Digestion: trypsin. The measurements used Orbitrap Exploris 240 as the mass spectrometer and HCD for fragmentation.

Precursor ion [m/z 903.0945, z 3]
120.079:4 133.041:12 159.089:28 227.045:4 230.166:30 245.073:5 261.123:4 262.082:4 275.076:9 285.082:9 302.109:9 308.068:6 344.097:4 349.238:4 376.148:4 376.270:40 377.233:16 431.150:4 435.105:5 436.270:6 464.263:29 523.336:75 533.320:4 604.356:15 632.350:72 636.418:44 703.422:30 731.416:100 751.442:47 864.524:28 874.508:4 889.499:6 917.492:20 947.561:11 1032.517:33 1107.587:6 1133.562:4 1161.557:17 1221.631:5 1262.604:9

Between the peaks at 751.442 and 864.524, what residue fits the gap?
That is a gap of 113.082, so it matches leucine or isoleucine (L/I) (residue mass 113.084).

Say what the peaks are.
120.079 → immonium F
133.041 → immonium C(cam)
159.089 → immonium W
230.166 → whole tag
245.073 → int. DE
261.123 → int. M(ox)L
262.082 → int. TC(cam)
275.076 → int. C(cam)N
302.109 → int. WD
308.068 → int. C(cam)M(ox)
349.238 → a1
376.148 → int. M(ox)LD
376.270 → y1
377.233 → b1
431.150 → int. WDE
435.105 → int. C(cam)NC(cam)
436.270 → a2
464.263 → b2
523.336 → y2
533.320 → a3
604.356 → a4
632.350 → b4
636.418 → y3
703.422 → a5
731.416 → b5
751.442 → y4
864.524 → y5
889.499 → a6
917.492 → b6
947.561 → y6-CH4SO
1032.517 → b7
1107.587 → y7-CH4SO
1133.562 → a8
1161.557 → b8
1221.631 → y8-CH4SO
1262.604 → b9

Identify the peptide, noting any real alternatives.
(tmt)-FSPAVWDETC(cam)NC(cam)M(ox)LDIFK(tmt)
Confidence in the match: confident, 99%

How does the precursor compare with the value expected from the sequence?
Theoretical m/z 903.1039; mass error -10.4 ppm.

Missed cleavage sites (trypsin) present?
No missed cleavages.

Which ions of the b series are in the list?
b1, b2, b4, b5, b6, b7, b8 and b9.

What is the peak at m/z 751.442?
Peak m/z 751.442 -> y4: the last 4 residues (DIFK), charge 1+.